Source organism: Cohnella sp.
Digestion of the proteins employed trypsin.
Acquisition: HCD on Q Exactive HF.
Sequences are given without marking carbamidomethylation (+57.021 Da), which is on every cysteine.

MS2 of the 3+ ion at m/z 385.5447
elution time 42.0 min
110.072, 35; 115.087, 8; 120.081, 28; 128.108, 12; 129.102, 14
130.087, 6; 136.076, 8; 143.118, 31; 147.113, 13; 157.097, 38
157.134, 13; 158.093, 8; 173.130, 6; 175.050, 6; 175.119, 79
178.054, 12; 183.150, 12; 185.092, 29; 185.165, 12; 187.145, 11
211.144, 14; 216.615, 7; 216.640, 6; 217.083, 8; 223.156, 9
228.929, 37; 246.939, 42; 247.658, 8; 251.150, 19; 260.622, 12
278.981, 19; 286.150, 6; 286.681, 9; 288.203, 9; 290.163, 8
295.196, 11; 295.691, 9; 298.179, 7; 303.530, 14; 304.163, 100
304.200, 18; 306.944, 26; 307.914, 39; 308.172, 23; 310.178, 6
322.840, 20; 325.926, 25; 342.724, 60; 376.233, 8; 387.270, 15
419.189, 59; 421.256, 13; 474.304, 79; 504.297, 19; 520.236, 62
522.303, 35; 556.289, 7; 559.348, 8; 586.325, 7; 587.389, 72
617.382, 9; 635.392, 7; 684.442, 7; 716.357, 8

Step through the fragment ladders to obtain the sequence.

In neutral form, the 3+ precursor at m/z 385.5447 has a mass of 1153.612 Da.

The y series goes from the C-terminus, and its starting value is water plus a proton (19.018):
y1 175.119: +156.101 = R
y2 304.163: +129.044 = E
y3 419.189: +115.026 = D
y4 520.236: +101.047 = T
Interval from the last y ion to the full peptide (MH+): 634.38 = a gap of unknown composition

b series, reading in from the N-terminus, initial value a proton (1.007):
b? 308.172: +307.165 = a gap of unknown composition
b? 421.256: +113.084 = L/I
b? 522.303: +101.047 = T
b? 635.392: +113.089 = L/I

So far the sequence reads [307.165 Da]LTLTDER, with masses in place of the unread parts. L stands for leucine or isoleucine, which have the same mass.

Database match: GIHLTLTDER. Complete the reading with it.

GIH weighs 307.164, for the gap of 307.165.
Total: 1153.609 Da calculated, 1153.612 Da from the precursor.

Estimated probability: 0.99
Assigned peaks: y1 175.119, y2 304.163, y3 419.189, y4 520.236, y4++ 260.622, b3 308.172, b4 421.256, b5 522.303, b6 635.392, y1-NH3 158.093, y2-H2O 286.150, y6-H2O 716.357, b3-H2O 290.163, b5-H2O 504.297, b6-H2O 617.382, a2 143.118, H immonium 110.072